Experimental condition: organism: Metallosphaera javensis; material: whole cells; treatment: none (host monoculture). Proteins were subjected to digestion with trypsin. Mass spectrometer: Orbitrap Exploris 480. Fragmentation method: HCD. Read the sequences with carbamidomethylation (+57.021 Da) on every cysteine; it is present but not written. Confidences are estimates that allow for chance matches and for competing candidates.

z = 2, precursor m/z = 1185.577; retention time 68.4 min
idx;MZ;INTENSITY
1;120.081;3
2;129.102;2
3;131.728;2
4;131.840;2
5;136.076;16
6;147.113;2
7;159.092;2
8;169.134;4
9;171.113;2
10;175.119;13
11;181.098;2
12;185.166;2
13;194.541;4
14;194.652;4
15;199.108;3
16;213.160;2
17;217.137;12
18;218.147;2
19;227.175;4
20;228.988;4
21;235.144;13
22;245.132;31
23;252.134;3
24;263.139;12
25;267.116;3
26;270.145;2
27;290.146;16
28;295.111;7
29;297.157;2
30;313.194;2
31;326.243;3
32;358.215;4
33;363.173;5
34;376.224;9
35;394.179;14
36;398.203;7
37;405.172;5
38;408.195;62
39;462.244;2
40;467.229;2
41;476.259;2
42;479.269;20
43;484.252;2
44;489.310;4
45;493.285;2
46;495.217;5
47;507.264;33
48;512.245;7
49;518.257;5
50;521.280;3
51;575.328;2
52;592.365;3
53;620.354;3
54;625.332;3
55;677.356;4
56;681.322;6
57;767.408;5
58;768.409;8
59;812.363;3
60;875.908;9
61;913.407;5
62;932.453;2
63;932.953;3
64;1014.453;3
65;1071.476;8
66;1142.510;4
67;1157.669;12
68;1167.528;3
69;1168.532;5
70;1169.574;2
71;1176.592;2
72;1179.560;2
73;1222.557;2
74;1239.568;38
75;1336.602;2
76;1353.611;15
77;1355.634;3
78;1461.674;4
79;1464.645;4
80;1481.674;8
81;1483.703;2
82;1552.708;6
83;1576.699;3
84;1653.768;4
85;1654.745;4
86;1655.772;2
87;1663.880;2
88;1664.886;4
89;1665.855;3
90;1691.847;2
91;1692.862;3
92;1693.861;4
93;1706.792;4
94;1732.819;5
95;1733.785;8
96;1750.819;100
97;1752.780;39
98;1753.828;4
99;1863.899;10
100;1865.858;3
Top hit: LMYVIPTAQNPAGTTMYLDDR - firm, 99%
Molecular formula: C104H164N26O33S2 | Calculated monoisotopic mass: 2369.1396 Da | Explained intensity: 73% | Stretches of unproven order: L1-M2
Fragment assignments:
136.076  Imm-Y
171.113  int PT-CO
175.119  y1
181.098  int PT-H2O
185.166  int VI-CO
199.108  int PT
213.160  int VI
217.137  a2
235.144  int YV-CO
245.132  b2
252.134  int PTA-H2O
263.139  int YV
267.116  int MY-CO
270.145  int PTA
290.146  y2
295.111  int MY
376.224  int YVI
394.179  int MYV
398.203  int PTAQ
405.172  y3
408.195  b3
479.269  a4
507.264  b4
512.245  int PTAQN
518.257  y4
620.354  b5
681.322  y5
812.363  y6
875.908  y16 2+
913.407  y7
932.453  y17 2+
932.953  y17 2+ iso1
1014.453  y8
1071.476  y9
1142.510  y10
1222.557  y11-NH3
1239.568  y11
1336.602  y12-NH3
1353.611  y12
1464.645  y13-NH3
1481.674  y13
1552.708  y14
1653.768  y15
1732.819  y16-H2O
1733.785  y16-NH3
1750.819  y16
1863.899  y17